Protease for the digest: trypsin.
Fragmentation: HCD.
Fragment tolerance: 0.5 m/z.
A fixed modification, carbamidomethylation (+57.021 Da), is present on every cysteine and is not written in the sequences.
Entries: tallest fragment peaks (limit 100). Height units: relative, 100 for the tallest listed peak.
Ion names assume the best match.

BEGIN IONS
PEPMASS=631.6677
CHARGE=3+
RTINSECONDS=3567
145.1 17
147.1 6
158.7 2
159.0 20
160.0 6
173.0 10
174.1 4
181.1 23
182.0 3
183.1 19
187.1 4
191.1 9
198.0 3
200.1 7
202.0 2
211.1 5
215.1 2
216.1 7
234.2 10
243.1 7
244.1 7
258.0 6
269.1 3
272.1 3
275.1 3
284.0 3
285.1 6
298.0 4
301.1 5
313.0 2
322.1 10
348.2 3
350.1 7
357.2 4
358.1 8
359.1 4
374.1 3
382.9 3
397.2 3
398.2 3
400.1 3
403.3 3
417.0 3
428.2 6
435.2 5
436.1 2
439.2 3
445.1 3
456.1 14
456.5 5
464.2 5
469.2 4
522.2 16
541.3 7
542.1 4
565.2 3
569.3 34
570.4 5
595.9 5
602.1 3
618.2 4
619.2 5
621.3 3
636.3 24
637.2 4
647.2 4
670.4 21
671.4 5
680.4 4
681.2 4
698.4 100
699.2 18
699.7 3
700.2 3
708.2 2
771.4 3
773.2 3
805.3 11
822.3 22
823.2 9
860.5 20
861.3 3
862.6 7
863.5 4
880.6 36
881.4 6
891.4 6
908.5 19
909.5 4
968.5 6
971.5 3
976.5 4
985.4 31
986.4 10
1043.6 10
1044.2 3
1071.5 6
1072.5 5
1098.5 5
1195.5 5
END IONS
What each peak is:
* 147.1 = y1+ +K
* 234.2 = y2+ +S
* 348.2 = y3+ +N
* 435.2 = y4+ +S
* 522.2 = y5+ +S
* 636.3 = y6+ +N
* 822.3 = y7+ +W
* 985.4 = y8+ +Y
* 1098.5 = y9+ +I
* 1195.5 = y10+ +P
* 244.1 = b2+ +RS
* 357.2 = b3+ +I
* 456.1 = b4+ +V
* 569.3 = b5+ +L
* 698.4 = b6+ +E
* 908.5 = b8+ +PI
* 618.2 = y6-H2O+
* 805.3 = y7-NH3+
* 680.4 = b6-H2O+
* 670.4 = a6+
* 1043.6 = a9+
* 159.0 = immonium W
* 570.4 = b5+ isotope
* 637.2 = y6+ isotope
* 699.2 = b6+ isotope
* 823.2 = y7+ isotope
* 909.5 = b8+ isotope
* 986.4 = y8+ isotope
Hits:
1) RSIVLEPIYWNSSNSK, 99%
PTMs: none | Chemical formula: C85H133N23O26 | Calculated monoisotopic mass: 1891.9792 Da | Matched intensity: 51% | Observed mass: 1891.981 Da | Order not fixed by the main ion series: R1-S2